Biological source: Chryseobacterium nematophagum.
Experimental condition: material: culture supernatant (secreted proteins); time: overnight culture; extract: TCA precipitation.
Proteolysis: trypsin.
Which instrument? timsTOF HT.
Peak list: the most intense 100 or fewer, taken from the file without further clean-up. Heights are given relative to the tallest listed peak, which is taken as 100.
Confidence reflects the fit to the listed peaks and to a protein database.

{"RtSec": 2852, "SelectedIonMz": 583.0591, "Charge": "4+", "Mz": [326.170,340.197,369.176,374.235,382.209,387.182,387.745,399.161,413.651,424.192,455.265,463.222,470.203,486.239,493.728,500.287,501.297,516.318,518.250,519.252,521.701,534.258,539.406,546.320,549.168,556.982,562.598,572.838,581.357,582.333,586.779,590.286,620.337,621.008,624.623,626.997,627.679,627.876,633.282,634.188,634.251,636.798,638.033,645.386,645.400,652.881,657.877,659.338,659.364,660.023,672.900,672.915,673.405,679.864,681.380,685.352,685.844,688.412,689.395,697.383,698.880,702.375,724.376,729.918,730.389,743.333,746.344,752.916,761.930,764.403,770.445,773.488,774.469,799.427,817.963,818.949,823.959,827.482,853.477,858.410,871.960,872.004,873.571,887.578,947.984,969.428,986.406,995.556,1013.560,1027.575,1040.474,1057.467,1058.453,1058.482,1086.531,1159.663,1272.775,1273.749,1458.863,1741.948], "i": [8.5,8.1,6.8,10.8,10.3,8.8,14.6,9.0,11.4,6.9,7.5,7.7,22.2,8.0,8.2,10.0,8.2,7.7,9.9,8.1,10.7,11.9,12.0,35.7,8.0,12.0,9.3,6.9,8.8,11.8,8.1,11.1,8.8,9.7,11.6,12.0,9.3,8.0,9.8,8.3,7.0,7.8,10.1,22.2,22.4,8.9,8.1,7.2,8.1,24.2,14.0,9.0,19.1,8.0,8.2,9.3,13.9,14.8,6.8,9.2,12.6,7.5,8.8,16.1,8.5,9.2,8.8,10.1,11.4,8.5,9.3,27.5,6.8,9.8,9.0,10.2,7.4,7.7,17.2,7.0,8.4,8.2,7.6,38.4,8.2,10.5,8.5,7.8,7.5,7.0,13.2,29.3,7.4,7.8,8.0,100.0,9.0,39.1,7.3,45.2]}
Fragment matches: 326.170 (a3), 470.203 (int PWDA), 493.728 (b8²⁺), 501.297 (y9²⁺), 518.250 (int PHPW), 546.320 (y5), 626.997 (y17³⁺), 627.876 (y12-H2O²⁺), 633.282 (int PHPWD), 645.400 (y6), 659.364 (y18³⁺), 702.375 (y19³⁺), 729.918 (y14²⁺), 773.488 (y7), 969.428 (b8-NH3), 1057.467 (b9), 1159.663 (y11), 1272.775 (y12), 1741.948 (y16)
Putative IDs:
1) (pyro)-QLEPHPWDALSADLKVGDKVK (99%)
Mods: cyclisation to pyroglutamate on the N-terminus
Theoretical neutral mass: 2328.2114 Da
Measured neutral mass: 2328.207 Da